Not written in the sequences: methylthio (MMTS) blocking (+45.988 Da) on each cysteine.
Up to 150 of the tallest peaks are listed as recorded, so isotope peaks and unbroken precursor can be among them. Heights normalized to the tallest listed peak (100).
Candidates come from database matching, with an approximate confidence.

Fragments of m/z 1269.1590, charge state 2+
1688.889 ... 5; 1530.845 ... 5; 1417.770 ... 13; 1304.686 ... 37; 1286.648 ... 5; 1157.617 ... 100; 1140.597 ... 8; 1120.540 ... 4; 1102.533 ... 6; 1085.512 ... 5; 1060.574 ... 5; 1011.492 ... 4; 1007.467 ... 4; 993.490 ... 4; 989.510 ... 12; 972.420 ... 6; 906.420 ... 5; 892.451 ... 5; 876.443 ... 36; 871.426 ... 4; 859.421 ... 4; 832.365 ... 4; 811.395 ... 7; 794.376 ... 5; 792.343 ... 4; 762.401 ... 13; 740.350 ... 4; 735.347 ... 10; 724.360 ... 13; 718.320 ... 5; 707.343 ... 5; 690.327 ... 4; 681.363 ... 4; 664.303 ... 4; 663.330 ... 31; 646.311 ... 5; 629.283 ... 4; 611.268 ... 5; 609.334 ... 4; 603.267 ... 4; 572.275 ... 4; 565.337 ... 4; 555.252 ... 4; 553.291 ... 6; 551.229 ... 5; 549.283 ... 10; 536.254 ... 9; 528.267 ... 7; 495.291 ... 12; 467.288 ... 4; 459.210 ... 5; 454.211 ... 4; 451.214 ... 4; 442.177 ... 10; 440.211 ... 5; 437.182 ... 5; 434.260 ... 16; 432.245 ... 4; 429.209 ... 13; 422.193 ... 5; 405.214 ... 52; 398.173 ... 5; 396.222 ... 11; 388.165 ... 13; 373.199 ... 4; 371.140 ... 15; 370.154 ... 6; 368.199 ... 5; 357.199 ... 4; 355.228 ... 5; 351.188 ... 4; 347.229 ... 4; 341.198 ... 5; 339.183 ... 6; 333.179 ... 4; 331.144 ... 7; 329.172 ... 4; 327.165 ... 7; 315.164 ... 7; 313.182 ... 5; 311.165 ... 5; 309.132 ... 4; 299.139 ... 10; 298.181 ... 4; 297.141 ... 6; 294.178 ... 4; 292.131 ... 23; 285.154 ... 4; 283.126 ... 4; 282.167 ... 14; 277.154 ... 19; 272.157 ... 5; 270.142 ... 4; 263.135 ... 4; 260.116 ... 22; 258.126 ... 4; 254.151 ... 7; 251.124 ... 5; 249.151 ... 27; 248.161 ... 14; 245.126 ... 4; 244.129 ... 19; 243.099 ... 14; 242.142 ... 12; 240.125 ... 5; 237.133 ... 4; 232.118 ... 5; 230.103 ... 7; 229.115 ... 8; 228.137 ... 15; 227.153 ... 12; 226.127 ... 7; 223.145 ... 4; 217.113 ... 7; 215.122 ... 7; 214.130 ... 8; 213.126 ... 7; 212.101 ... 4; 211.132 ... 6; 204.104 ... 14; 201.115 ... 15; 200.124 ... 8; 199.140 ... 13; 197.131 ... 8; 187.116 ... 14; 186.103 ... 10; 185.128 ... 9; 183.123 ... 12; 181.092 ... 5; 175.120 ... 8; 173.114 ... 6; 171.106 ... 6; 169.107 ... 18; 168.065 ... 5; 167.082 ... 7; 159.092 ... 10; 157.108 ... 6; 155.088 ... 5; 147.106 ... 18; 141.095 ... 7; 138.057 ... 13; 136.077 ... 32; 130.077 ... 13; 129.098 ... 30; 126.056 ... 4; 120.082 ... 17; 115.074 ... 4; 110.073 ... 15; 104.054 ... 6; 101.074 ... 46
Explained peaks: 1157.62 = y11+, 405.21 = b3+, 1304.69 = y12+, 876.44 = y8+, 136.08 = immonium Y, 663.33 = y6+, 277.15 = b2+, 120.08 = immonium F, 434.26 = y4+, 248.16 = y2+, 1417.77 = y13+, 762.40 = y7+, 388.17 = internal QMQ, 495.29 = internal PAINV, 396.22 = internal PAIN, 549.28 = y5+, 735.35 = b6+, 536.25 = b4+, 1140.60 = y11-NH3+, 331.14 = internal MQA, 1102.53 = b10-H2O+, 104.05 = immonium M, 1530.85 = y14+, 551.23 = internal YQMQ, 906.42 = b8+, 1060.57 = y10+, 718.32 = b6-NH3+, 646.31 = b5-H2O+, 347.23 = y3+, 859.42 = y8-NH3+, 1007.47 = b9+, 609.33 = internal PAINVN, 1120.54 = b10+, 832.37 = b7-NH3+
Top candidate: LYQMQANGTLLFPAINVNDSVTK
ID confidence: 99%
Chemical formula: C113H181N29O35S; Monoisotopic mass: 2536.2996 Da; Backbone bonds with an ion: 17 of 22; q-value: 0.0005; Residues whose order the peaks leave open: L1-Y2, Q5-A6, N7-G8, A14-I15, T22-K23

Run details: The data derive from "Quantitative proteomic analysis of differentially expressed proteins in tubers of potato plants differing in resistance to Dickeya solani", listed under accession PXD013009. Organism: Solanum tuberosum. Sample conditions: material: tuber tissue. The peptides come from proteins digested with trypsin. The peptides were measured on Q Exactive.